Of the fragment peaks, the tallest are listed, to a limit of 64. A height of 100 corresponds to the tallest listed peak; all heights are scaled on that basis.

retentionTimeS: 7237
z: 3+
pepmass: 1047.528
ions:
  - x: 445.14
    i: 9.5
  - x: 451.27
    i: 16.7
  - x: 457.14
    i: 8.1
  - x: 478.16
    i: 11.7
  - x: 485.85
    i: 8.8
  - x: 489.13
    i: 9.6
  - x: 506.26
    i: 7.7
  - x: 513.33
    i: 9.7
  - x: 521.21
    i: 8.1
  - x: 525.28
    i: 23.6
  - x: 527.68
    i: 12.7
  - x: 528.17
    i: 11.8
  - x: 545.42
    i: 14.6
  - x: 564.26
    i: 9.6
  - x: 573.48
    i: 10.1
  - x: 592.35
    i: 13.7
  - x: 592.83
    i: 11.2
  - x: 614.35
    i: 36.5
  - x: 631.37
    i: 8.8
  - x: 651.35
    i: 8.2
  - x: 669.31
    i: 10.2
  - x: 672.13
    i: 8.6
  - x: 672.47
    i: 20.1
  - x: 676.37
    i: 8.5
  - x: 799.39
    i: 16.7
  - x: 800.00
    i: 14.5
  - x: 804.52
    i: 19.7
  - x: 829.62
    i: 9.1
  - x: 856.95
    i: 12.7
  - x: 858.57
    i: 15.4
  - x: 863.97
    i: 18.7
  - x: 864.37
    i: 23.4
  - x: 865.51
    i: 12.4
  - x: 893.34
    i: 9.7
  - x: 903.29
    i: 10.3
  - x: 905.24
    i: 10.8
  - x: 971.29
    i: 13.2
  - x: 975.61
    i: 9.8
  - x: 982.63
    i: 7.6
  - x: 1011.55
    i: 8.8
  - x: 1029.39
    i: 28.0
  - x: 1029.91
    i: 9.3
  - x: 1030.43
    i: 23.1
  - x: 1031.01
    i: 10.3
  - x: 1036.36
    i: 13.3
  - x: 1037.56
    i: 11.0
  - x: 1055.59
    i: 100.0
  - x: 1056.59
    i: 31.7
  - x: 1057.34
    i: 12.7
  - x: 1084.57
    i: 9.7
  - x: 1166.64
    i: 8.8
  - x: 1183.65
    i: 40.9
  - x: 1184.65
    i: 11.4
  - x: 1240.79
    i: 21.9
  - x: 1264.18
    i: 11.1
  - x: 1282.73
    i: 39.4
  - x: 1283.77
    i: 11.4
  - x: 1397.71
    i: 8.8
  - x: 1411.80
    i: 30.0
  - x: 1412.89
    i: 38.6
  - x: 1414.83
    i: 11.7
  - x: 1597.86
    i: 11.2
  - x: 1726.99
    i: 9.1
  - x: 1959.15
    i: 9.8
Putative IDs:
1. [+304.2071]-GFYPSDIVVEWESSGQPENTYK[+304.2071] (99%)
Mods: a TMTpro tag on the N-terminus and a TMTpro tag on K22; Monoisotopic mass: 3139.5635 Da; Share of listed intensity explained: 50%; Bond coverage: 11 of 21; Neutral mass: 3139.562 Da
Fragment ions: {"451.27": "y1", "592.35": "y7(2+) or b8(2+)", "614.35": "y2", "672.47": "b3", "799.39": "b11(2+)", "829.62": "y4", "864.37": "b12(2+)", "1029.39": "y15(2+)", "1055.59": "y6", "1056.59": "y6+i", "1084.57": "b7", "1166.64": "y7-NH3 or b8-NH3", "1183.65": "y7 or b8", "1240.79": "y8", "1264.18": "b20(2+)", "1282.73": "b9", "1283.77": "b9+i", "1397.71": "y10-NH3", "1411.80": "b10", "1414.83": "y10", "1597.86": "b11", "1726.99": "b12"}

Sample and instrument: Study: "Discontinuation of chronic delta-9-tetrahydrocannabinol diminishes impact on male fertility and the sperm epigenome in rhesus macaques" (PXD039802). Sample source (organism): Macaca mulatta. Recorded for this sample: run type: fraction series; material: seminal fluid; mixed conditions: pre-THC, moderate THC, heavy THC and post-discontinuation samples plus pooled reference. The peptides result from digestion with trypsin. MS instrument: Orbitrap Fusion. Fragment m/z values are accurate only to about 0.5.